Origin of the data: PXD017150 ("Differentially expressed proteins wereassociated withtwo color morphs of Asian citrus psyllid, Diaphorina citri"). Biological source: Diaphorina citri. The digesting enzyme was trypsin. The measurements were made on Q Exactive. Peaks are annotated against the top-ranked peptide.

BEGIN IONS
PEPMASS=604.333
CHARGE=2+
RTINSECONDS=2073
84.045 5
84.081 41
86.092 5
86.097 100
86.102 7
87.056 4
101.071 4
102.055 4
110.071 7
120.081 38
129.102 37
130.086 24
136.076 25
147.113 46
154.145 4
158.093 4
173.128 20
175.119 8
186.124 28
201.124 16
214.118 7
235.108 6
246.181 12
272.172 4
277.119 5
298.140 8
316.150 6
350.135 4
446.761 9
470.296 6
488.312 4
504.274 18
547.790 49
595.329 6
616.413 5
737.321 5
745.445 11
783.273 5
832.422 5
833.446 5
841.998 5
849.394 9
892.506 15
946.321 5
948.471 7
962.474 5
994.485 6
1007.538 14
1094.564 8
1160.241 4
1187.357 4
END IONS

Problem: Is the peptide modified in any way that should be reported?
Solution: No, nothing to report.

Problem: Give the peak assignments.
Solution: 147.113 y(1) +K; 246.181 y(2) +V; 488.312 y(4) +EL; 745.445 y(6) +EK; 892.506 y(7) +F; 446.761 y(7)++; 1007.538 y(8) +D; 504.274 y(8)++; 1094.564 y(9) +S; 547.790 y(9)++; 201.124 b(2) +LS; 316.150 b(3) +D; 849.394 b(7); 962.474 b(8) +L; 129.102 y(1)-H2O; 130.086 y(1)-NH3; 470.296 y(4)-H2O; 298.140 b(3)-H2O; 173.128 a(2); 595.329 precursor-H2O++; 277.119 int FE; 350.135 int SDF; 84.045 imm E-H2O; 84.081 imm K-NH3; 86.097 imm L/I; 102.055 imm E; 120.081 imm F

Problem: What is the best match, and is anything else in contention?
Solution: LSDFEKELVK
Confidence: confident
Alternatives: none in contention

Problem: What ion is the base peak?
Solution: That's imm L/I at m/z 86.097, in other words the immonium ion of leucine or isoleucine.

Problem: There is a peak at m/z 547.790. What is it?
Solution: It is y(9)++ at m/z 547.790: the last 9 residues (SDFEKELVK), charge 2+.